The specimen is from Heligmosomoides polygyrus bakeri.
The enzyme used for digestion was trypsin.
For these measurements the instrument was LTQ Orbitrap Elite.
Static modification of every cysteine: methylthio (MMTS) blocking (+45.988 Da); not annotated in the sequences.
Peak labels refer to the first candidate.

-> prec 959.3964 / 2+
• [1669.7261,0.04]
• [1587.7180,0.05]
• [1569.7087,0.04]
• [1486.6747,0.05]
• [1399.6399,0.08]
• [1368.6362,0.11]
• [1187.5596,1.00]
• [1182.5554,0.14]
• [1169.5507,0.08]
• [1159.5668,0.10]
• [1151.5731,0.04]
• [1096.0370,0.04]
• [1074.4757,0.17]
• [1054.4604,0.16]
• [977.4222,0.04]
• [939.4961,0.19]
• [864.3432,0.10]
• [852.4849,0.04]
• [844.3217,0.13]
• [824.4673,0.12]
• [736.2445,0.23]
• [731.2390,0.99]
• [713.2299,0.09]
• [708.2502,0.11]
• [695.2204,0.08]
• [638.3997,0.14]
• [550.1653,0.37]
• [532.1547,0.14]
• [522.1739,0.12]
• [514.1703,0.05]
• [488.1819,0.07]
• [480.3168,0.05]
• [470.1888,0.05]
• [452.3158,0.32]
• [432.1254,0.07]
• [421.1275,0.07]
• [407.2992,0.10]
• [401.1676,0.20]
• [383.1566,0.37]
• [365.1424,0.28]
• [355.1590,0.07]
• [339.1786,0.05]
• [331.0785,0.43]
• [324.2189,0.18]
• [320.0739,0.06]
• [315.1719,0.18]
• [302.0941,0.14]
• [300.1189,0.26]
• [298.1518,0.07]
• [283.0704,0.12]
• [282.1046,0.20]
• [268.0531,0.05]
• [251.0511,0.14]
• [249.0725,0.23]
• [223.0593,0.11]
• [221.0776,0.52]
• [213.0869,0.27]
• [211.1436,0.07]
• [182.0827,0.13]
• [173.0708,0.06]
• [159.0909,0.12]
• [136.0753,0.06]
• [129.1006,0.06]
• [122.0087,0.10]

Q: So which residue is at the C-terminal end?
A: Y (tyrosine).

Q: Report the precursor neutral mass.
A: (m/z − 1.00728) × 2 = 1916.778 Da.

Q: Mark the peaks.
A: 1187.5596 b10; 731.2390 y6; 221.0776 a2; 331.0785 y2; 550.1653 b5; 213.0869 internal-PD; 300.1189 internal-PDS; 249.0725 b2; 736.2445 b6; 401.1676 internal-VDGE; 1074.4757 b9; 1054.4604 y9; 1182.5554 y10; 251.0511 internal-TC; 532.1547 b5-H2O; 844.3217 y7; 182.0827 y1; 159.0909 immonium W; 223.0593 internal-TC-CO; 1368.6362 y11; 708.2502 a6; 122.0087 a1; 1159.5668 a10; 864.3432 b7; 713.2299 y6-H2O; 1169.5507 b10-H2O; 1399.6399 b12; 211.1436 internal-PL; 488.1819 internal-DGEW; 432.1254 y3; 136.0753 immonium Y; 1587.7180 b14; 1486.6747 b13; 1669.7261 y14; 1569.7087 b14-H2O

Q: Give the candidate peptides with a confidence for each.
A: {"CVDGEWKPLLPDSTCY": 0.99}